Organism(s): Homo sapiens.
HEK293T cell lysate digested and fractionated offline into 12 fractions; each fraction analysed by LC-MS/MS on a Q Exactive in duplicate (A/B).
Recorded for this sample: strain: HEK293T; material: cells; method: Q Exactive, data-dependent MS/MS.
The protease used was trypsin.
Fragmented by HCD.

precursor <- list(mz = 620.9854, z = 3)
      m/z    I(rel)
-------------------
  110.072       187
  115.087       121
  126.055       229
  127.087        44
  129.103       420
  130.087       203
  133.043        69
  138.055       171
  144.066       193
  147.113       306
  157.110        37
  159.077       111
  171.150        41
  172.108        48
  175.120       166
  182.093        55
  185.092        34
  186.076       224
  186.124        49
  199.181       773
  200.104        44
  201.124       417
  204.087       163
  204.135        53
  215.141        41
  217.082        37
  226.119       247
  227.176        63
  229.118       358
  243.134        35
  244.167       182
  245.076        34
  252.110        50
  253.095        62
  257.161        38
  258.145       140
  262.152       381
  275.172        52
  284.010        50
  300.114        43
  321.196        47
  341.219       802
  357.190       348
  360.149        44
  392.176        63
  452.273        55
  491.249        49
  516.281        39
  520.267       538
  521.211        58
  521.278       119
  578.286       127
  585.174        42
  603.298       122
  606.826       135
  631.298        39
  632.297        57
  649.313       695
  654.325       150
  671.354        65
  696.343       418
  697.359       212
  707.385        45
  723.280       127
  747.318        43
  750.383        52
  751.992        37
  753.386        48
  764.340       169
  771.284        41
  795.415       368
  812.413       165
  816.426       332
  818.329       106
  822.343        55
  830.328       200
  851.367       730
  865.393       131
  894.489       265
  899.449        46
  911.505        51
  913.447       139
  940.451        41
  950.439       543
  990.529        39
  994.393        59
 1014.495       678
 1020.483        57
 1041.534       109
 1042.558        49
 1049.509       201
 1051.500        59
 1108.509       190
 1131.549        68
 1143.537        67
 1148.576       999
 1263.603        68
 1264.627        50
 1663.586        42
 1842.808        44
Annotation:
y1-H2O: 129.10
y1-NH3: 130.09
C(cam) immonium: 133.04
y1: 147.11
y3-NH3(2+): 172.11
y2-H2O: 186.12
y2: 204.14
b6(2+): 357.19
b4-NH3: 452.27
y4: 520.27
b11(2+): 606.83
y5-H2O: 631.30
y11(2+): 632.30
y5: 649.31
b12(2+): 671.35
b6-NH3: 696.34
y6-NH3: 747.32
y6: 764.34
b7-NH3: 795.42
y7: 851.37
b8-NH3: 894.49
b8: 911.51
y8: 950.44
y9: 1049.51
y10-NH3: 1131.55
y10: 1148.58
y11: 1263.60
Suggested sequence: RGRVEDVVVSDEC(+57.02)RGK
ID confidence: very high, 99%
Mods: carbamidomethylation on C13; Chemical formula: C74H129N27O27S; Matched intensity: 42%; Backbone bonds with an ion: 10 of 15; Protein match: Glucosamine 6-phosphate N-acetyltransferase (GNPNAT1, Q96EK6)
Another precursor seems to contribute: VETTDC(+57.02)PVPPK (2+), giving b2 229.12, y2 244.17, y3 341.22, y8 913.45, y9 1014.50, y10 1143.54